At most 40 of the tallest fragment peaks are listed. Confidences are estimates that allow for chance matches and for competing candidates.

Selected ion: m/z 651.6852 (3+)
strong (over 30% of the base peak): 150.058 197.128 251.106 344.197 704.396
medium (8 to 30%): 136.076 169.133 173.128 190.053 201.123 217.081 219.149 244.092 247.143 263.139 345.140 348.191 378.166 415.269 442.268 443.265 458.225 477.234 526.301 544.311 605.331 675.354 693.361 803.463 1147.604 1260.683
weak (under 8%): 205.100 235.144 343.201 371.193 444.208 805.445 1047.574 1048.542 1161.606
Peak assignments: [(150.058, "y(1) +M"), (251.106, "y(2) +T"), (693.361, "y(6)"), (343.201, "b(3) +VKD"), (442.268, "b(4) +V"), (605.331, "b(5) +Y"), (704.396, "b(6) +V"), (803.463, "b(7) +V"), (1147.604, "b(10) +TDQ"), (1260.683, "b(11) +I"), (675.354, "y(6)-H2O"), (169.133, "int(PV-CO)"), (173.128, "int(VT-CO)"), (197.128, "int(PV)"), (201.123, "int(VT)"), (217.081, "int(TD)"), (219.149, "int(VF-CO)"), (235.144, "int(VY-CO)"), (244.092, "int(DQ)"), (247.143, "int(VF)"), (263.139, "int(VY)"), (344.197, "int(PVF)"), (345.140, "int(TDQ)"), (348.191, "int(FVT)"), (378.166, "int(DVY)"), (443.265, "int(PVFV)"), (444.208, "int(VTDQ)"), (458.225, "int(TDQI)"), (477.234, "int(DVYV)"), (544.311, "int(PVFVT)"), (136.076, "immonium Y")]
Rank 1: VKDVYVVTDQIPVFVTM
How sure: 0.99
Modified residues: none; Mass error: +0.5 ppm; Protein match: Transmembrane glycoprotein NMB (GPNMB, A0AAA9T0T2); Taxon: Bos taurus; Measured neutral mass: 1952.034 Da; Specificity: one end was not made by the enzyme; Order not fixed by the main ion series: V1-D3, T8-Q10, P12-V15

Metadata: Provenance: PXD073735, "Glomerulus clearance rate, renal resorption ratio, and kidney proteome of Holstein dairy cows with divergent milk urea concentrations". Species of origin: Bos taurus. Recorded for this sample: strain: German Holstein; material: kidney cortex and medulla; medium: total mixed ration, 15% crude protein. Digestion enzyme: trypsin. Mass spectrometer used: Q Exactive HF.